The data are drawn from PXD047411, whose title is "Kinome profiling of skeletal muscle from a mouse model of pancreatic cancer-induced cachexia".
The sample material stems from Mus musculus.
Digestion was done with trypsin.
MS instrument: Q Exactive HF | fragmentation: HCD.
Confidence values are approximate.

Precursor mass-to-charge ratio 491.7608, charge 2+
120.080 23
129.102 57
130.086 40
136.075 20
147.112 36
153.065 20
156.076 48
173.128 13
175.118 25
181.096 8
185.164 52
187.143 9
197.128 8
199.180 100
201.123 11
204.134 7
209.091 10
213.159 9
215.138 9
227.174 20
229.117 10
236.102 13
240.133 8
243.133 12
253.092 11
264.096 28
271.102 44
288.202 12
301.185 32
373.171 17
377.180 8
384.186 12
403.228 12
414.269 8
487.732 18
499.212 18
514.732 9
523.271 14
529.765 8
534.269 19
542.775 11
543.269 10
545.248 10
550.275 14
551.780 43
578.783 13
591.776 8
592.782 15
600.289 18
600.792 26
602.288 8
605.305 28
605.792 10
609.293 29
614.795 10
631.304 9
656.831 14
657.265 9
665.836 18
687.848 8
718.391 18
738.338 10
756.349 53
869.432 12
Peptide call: LLGSIDIDH
How sure: about even
Competing matches: LLGSLDIDH - about even
Labelled peaks, assuming the first:
- y1+, 156.08
- a2+, 199.18
- b2+, 227.17
- y2-H2O+, 253.09
- y2+, 271.10
- int. GSID, 373.17
- y3+, 384.19
- y4+, 499.21
- y7-H2O+, 738.34
- y7+, 756.35
- y8+, 869.43